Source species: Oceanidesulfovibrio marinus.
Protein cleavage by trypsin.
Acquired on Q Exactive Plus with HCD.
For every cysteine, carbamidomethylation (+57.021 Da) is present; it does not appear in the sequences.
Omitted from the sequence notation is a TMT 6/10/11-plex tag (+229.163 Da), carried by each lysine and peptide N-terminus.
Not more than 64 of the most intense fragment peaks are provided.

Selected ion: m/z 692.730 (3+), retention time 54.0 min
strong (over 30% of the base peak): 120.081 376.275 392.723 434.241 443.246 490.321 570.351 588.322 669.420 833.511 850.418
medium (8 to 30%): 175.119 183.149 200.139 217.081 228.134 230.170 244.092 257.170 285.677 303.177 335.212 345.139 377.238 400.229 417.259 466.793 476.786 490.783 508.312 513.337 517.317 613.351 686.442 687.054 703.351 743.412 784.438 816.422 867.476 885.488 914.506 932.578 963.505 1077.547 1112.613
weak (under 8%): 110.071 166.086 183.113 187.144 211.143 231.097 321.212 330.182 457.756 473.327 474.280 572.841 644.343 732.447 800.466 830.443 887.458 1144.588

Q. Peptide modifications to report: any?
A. No reportable modification.

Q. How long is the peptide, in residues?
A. It has 14 residues.

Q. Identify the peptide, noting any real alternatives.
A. FIPVFVTENMVGHK (firm, 99%)

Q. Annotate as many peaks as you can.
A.
m/z 570.35: y3
m/z 669.42: y4
m/z 120.08: imm(F)
m/z 833.51: b5
m/z 376.28: y1
m/z 490.32: b2
m/z 686.44: b4
m/z 230.17: tag ion
m/z 335.21: y4 2+
m/z 257.17: y2 2+
m/z 932.58: b6
m/z 513.34: y2
m/z 377.24: b1
m/z 914.51: y6
m/z 345.14: internal TEN
m/z 687.05: prec-NH3 3+
m/z 110.07: imm(H)
m/z 800.47: y5
m/z 457.76: y6 2+
m/z 1144.59: y8

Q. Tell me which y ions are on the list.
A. y1, y2, y3, y4, y5, y6 and y8.

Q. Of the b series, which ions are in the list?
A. b1, b2, b4, b5 and b6.

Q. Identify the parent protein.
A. Small ribosomal subunit protein uS19 (rpsS, A0A6P1ZCM3), residues 57 to 70.

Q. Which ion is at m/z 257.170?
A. m/z 257.170 corresponds to y2 2+, i.e. the last 2 residues (HK), charge 2+.